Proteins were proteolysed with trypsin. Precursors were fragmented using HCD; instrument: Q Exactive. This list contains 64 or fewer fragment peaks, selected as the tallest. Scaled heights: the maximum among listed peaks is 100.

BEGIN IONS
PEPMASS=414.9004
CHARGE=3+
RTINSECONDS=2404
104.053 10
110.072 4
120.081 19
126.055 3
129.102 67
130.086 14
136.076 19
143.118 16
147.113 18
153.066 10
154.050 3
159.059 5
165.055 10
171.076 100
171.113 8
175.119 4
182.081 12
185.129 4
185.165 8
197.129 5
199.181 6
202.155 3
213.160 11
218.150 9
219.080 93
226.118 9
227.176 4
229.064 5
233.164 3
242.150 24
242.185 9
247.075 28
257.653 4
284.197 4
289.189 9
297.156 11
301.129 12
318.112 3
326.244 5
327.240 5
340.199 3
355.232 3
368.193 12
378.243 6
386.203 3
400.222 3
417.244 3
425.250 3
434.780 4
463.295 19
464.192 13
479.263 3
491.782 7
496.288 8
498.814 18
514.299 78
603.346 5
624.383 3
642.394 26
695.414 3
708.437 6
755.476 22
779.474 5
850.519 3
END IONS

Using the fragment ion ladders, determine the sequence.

The precursor has m/z 414.9004 and charge 3+, which gives a neutral mass of 1241.679 Da.

y series, read from the C-terminus, beginning at water plus a proton (19.018):
y1 147.113: +128.095 = K
y2 218.150: +71.037 = A
y3 289.189: +71.039 = A
y4 417.244: +128.055 = Q
y5 514.299: +97.055 = P
y6 642.394: +128.095 = K
y7 755.476: +113.082 = L/I
Last y ion to MH+: 487.21 = a gap (residues unknown)

b series (read from the N-terminus; start 1.007, a proton):
b2 247.075: +246.068 = possibly D + M
b3 318.112: +71.037 = A

Given the precursor mass, the b ion at 318.112 and the y ion at 755.476 break bonds that are 170.11 apart: possibly A + V, or G + L/I

Result: <246.068>A<170.11>LKPQAAK, incomplete where a mass is shown. Each L may be isoleucine.

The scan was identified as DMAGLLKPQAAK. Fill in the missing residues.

DM accounts for the 246.068 gap (calc. 246.067).
GL accounts for the 170.11 gap (calc. 170.106).
Whole peptide: calculated 1241.680 Da, measured 1241.679.

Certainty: firm, 99%
Peak identities: 104.053 -> Imm-M, 129.102 -> y1-H2O+, 130.086 -> y1-NH3+, 143.118 -> int GL-CO, 147.113 -> y1+, 171.113 -> int GL, 199.181 -> int LL-CO, 218.150 -> y2+, 219.080 -> a2+, 226.118 -> int PQ, 227.176 -> int LL, 229.064 -> b2-H2O+, 242.150 -> int AGL, 242.185 -> int LK, 247.075 -> b2+, 257.653 -> y5++, 284.197 -> int GLL, 289.189 -> y3+, 297.156 -> int PQA, 318.112 -> b3+, 355.232 -> int AGLL, 368.193 -> int PQAA, 378.243 -> y7++, 400.222 -> y4-NH3+, 417.244 -> y4+, 425.250 -> int KPQA, 434.780 -> y8++, 463.295 -> y9++, 498.814 -> y10++, 514.299 -> y5+, 642.394 -> y6+, 755.476 -> y7+